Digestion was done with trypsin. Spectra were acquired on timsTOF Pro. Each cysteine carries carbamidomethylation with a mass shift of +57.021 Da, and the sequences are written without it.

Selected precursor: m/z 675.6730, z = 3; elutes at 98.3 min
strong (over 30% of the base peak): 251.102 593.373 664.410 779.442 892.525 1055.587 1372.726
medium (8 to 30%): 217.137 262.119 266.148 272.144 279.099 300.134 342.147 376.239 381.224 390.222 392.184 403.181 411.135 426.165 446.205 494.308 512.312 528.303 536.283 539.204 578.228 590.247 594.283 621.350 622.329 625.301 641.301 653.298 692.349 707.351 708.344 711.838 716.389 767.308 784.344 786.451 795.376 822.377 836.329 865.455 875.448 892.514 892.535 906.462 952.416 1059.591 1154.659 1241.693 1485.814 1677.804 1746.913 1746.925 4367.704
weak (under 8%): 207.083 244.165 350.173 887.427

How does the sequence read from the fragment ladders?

The precursor, m/z 675.6730 with charge state 3+, has neutral mass 2023.997 Da.

Starting from water plus a proton (19.018), the y series reads from the C-terminus:
y2 244.165: +225.147 = a gap (could be K + P, in either order)
y3 381.224: +137.059 = H
y4 494.308: +113.084 = L/I
y5 593.373: +99.065 = V
y6 664.410: +71.037 = A
y7 779.442: +115.032 = D
y8 892.525: +113.083 = L/I
y9 1055.587: +163.062 = Y
y10 1154.659: +99.072 = V
y11 1241.693: +87.034 = S
y12 1372.726: +131.033 = M
y13 1485.814: +113.088 = L/I
y15 1746.925: +261.111 = a gap (could be F + N, in either order)
Last y ion to MH+: 278.08 = a gap (could be D + Y, or M + M(+15.99), in either order)

With a proton (1.007) as the starting point, the b ladder from the N-terminus reads:
b2 279.099: +278.092 = a gap (could be D + Y, or F + M, or M + M(+15.99), in either order)
b3 426.165: +147.066 = F
b5 653.298: +227.133 = a gap (could be A + R, or L/I + N, or Q + V, in either order)
b6 784.344: +131.046 = M

b 426.165 plus y 1485.814 differs from the neutral mass plus two protons by 114.03 = N

These steps get as far as [278.092]FNLMSVYLDAVLH[225.147], leaving the gaps open. L = Leu or Ile.

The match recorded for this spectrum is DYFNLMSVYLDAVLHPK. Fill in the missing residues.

278.092: DY, 278.090 by calculation
225.147: PK, 225.148 by calculation
Whole peptide: calculated 2024.008 Da, measured 2023.997.

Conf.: 90%
Peak labels:
244.165 → y2
251.102 → a2
262.119 → internal FN
279.099 → b2
350.173 → internal SVY
381.224 → y3
390.222 → y7^2
392.184 → internal YLD
426.165 → b3
446.205 → internal NLMS
494.308 → y4
528.303 → y9^2
593.373 → y5
621.350 → y11^2
625.301 → a5
653.298 → b5
664.410 → y6
767.308 → b6-NH3
779.442 → y7
784.344 → b6
865.455 → y15-NH3^2
892.525 → y8
952.416 → b8-H2O
1055.587 → y9
1154.659 → y10
1241.693 → y11
1372.726 → y12
1485.814 → y13
1746.925 → y15